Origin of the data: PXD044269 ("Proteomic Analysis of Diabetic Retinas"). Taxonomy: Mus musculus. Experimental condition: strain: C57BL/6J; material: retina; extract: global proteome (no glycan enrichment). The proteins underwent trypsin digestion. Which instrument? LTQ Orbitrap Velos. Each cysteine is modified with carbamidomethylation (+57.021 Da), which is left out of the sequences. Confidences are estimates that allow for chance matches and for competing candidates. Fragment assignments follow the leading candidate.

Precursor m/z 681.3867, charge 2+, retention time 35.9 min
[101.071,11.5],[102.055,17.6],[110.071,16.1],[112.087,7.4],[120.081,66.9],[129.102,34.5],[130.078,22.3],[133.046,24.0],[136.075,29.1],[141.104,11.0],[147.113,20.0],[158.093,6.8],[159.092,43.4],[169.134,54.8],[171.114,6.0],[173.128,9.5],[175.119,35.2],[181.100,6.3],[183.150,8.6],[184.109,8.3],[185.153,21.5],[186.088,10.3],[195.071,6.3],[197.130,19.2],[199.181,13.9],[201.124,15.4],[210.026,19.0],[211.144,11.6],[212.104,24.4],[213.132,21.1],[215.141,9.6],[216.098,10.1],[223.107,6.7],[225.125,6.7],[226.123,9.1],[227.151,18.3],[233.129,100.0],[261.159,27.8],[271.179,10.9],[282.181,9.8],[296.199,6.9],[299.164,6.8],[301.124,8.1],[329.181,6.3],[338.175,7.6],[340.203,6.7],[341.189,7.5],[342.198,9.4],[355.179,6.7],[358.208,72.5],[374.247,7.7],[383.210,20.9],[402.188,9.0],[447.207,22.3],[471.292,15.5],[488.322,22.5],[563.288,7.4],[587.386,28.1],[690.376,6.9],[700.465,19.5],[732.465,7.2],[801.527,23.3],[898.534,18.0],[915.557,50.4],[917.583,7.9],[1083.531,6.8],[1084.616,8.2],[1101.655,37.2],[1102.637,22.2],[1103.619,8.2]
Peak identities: y1 (175.119); y4 (488.322); y5 (587.386); y6 (700.465); y7 (801.527); y8 (915.557); y9 (1101.655); b3 (447.207); y1-NH3 (158.093); y2-NH3 (271.179); y4-NH3 (471.292); y8-NH3 (898.534); y9-NH3 (1084.616); b2-CH4SO (197.130); b3-CH4SO (383.210); a2 (233.129); int(NTI) (329.181); R-NH3 immonium (112.087); W immonium (159.092)
Candidate: M[Oxidation]LWNTIVSIIR (prob. 0.99)
Monoisotopic mass: 1360.7537 Da
Precursor error: +3.8 ppm
Intensity explained: 38%
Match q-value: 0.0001
From protein: Retinal-specific phospholipid-transporting ATPase ABCA4 (Abca4, O35600)
Position in protein: 2107-2117
Measured neutral mass: 1360.759 Da
Residues whose order the peaks leave open: M1-L2, S8-I10